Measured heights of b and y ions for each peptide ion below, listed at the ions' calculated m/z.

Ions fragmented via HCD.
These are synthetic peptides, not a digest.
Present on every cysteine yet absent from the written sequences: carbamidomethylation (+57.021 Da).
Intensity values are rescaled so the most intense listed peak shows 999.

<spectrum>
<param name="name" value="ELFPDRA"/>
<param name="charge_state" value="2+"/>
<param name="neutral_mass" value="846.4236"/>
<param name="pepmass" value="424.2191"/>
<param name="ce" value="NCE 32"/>
<mass_to_charge>229.622 243.134 246.156 303.156 361.183 458.236 605.304 718.388</mass_to_charge>
<y>190 80 170 30 110 999 350 10</y>
<label>"y4++" "b2" "y2" "y5++" "y3" "y4" "y5" "y6"</label>
</spectrum>

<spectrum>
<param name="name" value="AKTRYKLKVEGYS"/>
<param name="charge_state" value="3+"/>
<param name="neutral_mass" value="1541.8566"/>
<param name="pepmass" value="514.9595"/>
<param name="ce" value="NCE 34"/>
<mass_to_charge>106.050 200.139 269.113 301.187 374.727 431.269 457.288 495.316 544.851 609.372 620.352 637.883 672.370 719.414 736.417 748.446 861.531 989.625 1088.694</mass_to_charge>
<y>999 170 160 20 60 90 80 140 160 180 200 759 470 909 70 130 150 90 30</y>
<label>"y1" "b2" "y2" "b3" "b6++" "b7++" "b4" "b8++" "b9++" "b10++" "b5" "b11++" "y11++" "b12++" "y12++" "b6" "b7" "b8" "b9"</label>
</spectrum>

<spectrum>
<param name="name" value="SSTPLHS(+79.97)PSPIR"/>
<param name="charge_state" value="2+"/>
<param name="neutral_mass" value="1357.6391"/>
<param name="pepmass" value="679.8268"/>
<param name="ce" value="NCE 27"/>
<mass_to_charge>175.119 385.256 437.203 486.256 542.271 569.341 592.795 623.315 636.311 736.339 790.313 873.398 1083.535 1184.535</mass_to_charge>
<y>130 110 100 50 999 440 240 110 30 160 90 120 180 50</y>
<label>"y1" "y3" "y7++" "b5" "y9++" "y5" "y10++" "b6" "y11++" "y6" "b7" "y7" "y9" "b11"</label>
</spectrum>

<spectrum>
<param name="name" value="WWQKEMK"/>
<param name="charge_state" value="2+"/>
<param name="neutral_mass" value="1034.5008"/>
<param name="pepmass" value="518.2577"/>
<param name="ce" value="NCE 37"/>
<mass_to_charge>147.113 278.153 373.166 407.196 535.291 663.349 758.362 849.429 889.403</mass_to_charge>
<y>999 609 160 260 340 480 120 569 150</y>
<label>"y1" "y2" "b2" "y3" "y4" "y5" "b5" "y6" "b6"</label>
</spectrum>

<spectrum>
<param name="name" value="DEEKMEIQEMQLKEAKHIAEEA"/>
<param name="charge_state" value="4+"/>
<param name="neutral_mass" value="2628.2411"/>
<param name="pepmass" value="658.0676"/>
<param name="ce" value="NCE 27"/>
<mass_to_charge>219.098 245.077 374.119 499.929 502.214 566.745 585.630 623.324 654.317 683.870 749.390 752.717 761.377 795.731 804.391 813.911 838.745 847.405 875.382 877.941</mass_to_charge>
<y>130 500 120 110 210 90 90 140 360 120 360 170 390 529 470 799 120 999 230 669</y>
<label>"y2" "b2" "b3" "y13+++" "b4" "b9++" "y15+++" "y16+++" "b16+++" "y12++" "y13++" "y19+++" "b19+++" "y20+++" "b20+++" "y14++" "y21+++" "b21+++" "b7" "y15++"</label>
</spectrum>

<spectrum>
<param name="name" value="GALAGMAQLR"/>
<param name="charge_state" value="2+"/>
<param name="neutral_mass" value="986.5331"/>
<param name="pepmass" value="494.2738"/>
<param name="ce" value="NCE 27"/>
<mass_to_charge>129.066 175.119 242.150 288.203 309.673 313.187 370.208 373.703 416.262 430.245 487.299 501.249 618.339 675.361 746.398 859.482</mass_to_charge>
<y>30 30 460 30 10 90 20 20 60 50 210 20 140 999 699 60</y>
<label>"b2" "y1" "b3" "y2" "y5++" "b4" "b5" "y7++" "y3" "y8++" "y4" "b6" "y5" "y6" "y7" "y8"</label>
</spectrum>

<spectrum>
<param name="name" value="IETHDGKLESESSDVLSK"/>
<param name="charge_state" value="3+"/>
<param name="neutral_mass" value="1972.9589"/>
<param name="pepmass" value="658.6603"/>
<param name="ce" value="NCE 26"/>
<mass_to_charge>147.113 234.145 243.134 344.182 347.229 446.297 447.738 481.241 512.259 555.775 596.267 620.296 648.356 689.857 735.388 747.370 764.842 781.384 814.376 815.900 864.431 866.423 870.918 930.945 951.463 1080.505</mass_to_charge>
<y>214 428 571 71 143 214 143 71 285 71 143 214 143 214 428 357 500 214 214 428 143 999 143 214 500 143</y>
<label>"y1" "y2" "b2" "b3" "y3" "y4" "b8++" "b4" "b9++" "b10++" "b5" "b11++" "y6" "y13++" "y7" "y14++" "b14++" "b7" "b15++" "y15++" "y8" "y16++" "b16++" "y17++" "y9" "y10"</label>
</spectrum>

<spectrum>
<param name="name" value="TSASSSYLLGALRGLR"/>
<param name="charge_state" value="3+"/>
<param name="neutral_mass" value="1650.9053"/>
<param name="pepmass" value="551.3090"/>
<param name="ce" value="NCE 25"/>
<mass_to_charge>189.087 260.124 347.156 371.738 428.280 484.822 566.353 609.870 653.385 696.902 732.420 775.936</mass_to_charge>
<y>200 20 20 10 20 30 60 140 260 589 999 190</y>
<label>"b2" "b3" "b4" "y7++" "y8++" "y9++" "y10++" "y11++" "y12++" "y13++" "y14++" "y15++"</label>
</spectrum>

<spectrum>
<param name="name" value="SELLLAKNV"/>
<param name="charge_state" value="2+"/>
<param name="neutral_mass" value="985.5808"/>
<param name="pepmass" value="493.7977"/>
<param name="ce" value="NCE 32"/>
<mass_to_charge>118.086 217.082 232.129 330.166 360.224 431.261 443.250 544.345 556.334 627.371 657.429 770.513 869.509</mass_to_charge>
<y>90 999 100 460 280 310 110 350 20 20 220 120 40</y>
<label>"y1" "b2" "y2" "b3" "y3" "y4" "b4" "y5" "b5" "b6" "y6" "y7" "b8"</label>
</spectrum>

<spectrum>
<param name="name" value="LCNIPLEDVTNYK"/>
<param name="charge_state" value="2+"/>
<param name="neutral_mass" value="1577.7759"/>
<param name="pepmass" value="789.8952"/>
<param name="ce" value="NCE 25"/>
<mass_to_charge>274.122 310.176 388.165 424.219 501.249 525.267 539.774 624.335 733.353 739.362 868.405 981.489 1078.542 1191.626 1305.668</mass_to_charge>
<y>210 10 350 10 220 30 30 20 20 30 20 20 999 50 130</y>
<label>"b2" "y2" "b3" "y3" "b4" "y4" "y9++" "y5" "y12++" "y6" "y7" "y8" "y9" "y10" "y11"</label>
</spectrum>

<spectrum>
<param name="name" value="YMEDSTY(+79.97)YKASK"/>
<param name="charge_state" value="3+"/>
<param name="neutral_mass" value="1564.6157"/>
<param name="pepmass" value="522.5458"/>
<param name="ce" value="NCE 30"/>
<mass_to_charge>147.113 234.145 295.111 298.674 305.182 420.189 424.154 433.277 470.712 514.228 539.181 571.742 596.340 636.263 701.783 839.370 940.418 1027.450 1142.477 1271.519</mass_to_charge>
<y>280 390 460 90 509 150 80 330 470 999 40 789 759 979 989 819 539 569 370 90</y>
<label>"y1" "y2" "b2" "y5++" "y3" "y6++" "b3" "y4" "y7++" "y8++" "b4" "y9++" "y5" "y10++" "y11++" "y6" "y7" "y8" "y9" "y10"</label>
</spectrum>

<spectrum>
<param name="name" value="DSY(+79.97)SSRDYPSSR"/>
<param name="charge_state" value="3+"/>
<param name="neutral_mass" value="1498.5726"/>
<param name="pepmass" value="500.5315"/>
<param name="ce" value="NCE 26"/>
<mass_to_charge>175.119 203.066 223.622 305.153 349.183 388.634 440.717 446.096 446.148 446.236 484.233 527.749 609.299 649.264 692.780 724.326 776.261 891.288 1054.351</mass_to_charge>
<y>10 110 200 20 90 40 30 10 50 559 130 450 80 999 180 40 20 90 50</y>
<label>"y1" "b2" "y4++" "y5++" "y3" "b6++" "y7++" "b3" "b7++" "y4" "y8++" "y9++" "y5" "y10++" "y11++" "y6" "b6" "b7" "b8"</label>
</spectrum>

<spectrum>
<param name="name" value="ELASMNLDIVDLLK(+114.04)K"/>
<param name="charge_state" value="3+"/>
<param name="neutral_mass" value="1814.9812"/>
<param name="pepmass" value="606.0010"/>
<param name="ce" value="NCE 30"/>
<mass_to_charge>147.113 243.134 389.251 415.261 502.335 585.858 615.419 642.880 646.286 708.400 730.446 751.916 787.435 829.514 874.398 942.598 987.482 1057.625 1170.709 1284.752</mass_to_charge>
<y>190 699 400 60 420 40 280 70 70 120 999 70 140 689 270 220 40 360 80 50</y>
<label>"y1" "b2" "y2" "y6++" "y3" "y9++" "y4" "y10++" "b6" "y11++" "y5" "y12++" "y13++" "y6" "b8" "y7" "b9" "y8" "y9" "y10"</label>
</spectrum>